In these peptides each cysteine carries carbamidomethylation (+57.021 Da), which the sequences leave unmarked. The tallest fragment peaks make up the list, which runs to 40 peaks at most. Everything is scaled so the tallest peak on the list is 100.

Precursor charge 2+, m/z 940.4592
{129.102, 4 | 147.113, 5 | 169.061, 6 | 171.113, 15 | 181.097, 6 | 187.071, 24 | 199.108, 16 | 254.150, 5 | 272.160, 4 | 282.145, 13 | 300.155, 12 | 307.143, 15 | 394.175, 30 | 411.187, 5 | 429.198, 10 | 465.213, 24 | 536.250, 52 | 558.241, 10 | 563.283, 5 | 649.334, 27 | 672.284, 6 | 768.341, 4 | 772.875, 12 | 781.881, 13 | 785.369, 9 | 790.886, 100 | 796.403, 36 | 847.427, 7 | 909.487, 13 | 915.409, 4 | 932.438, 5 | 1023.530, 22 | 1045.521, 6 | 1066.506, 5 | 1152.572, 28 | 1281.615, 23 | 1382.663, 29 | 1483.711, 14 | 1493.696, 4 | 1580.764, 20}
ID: EGLPTTEENLFIAASCK 0.99
Elemental formula: C81H130N20O29S
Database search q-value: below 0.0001
Source protein: Oxaloacetate decarboxylase alpha chain (SMUL_0789, A0AA86E1R8)
Protein positions: 434-450
Ion assignments:
* 129.102 = y1-H2O+
* 147.113 = y1+
* 169.061 = b2-H2O+
* 171.113 = internal GL
* 181.097 = internal PT-H2O
* 187.071 = b2+
* 199.108 = internal PT
* 272.160 = a3+
* 282.145 = b3-H2O+
* 300.155 = b3+
* 307.143 = y2+
* 394.175 = y3+
* 429.198 = internal PTTE
* 465.213 = y4+
* 536.250 = y5+
* 558.241 = internal PTTEE
* 649.334 = y6+
* 672.284 = internal PTTEEN
* 781.881 = y14-H2O++
* 790.886 = y14++
* 796.403 = y7+
* 847.427 = y15++
* 909.487 = y8+
* 1023.530 = y9+
* 1066.506 = b10-H2O+
* 1152.572 = y10+
* 1281.615 = y11+
* 1382.663 = y12+
* 1483.711 = y13+
* 1580.764 = y14+

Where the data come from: Species listed for the study: Sulfurospirillum multivorans and Sulfurospirillum cavolei NBRC 109482. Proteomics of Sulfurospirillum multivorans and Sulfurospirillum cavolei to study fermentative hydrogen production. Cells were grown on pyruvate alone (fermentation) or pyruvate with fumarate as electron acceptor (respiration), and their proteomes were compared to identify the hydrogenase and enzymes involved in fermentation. The sample: material: cells; extract: crude extract, short SDS gel cleanup. Cleavage enzyme: trypsin. The mass spectrometer used was Orbitrap Fusion, with HCD as the fragmentation method.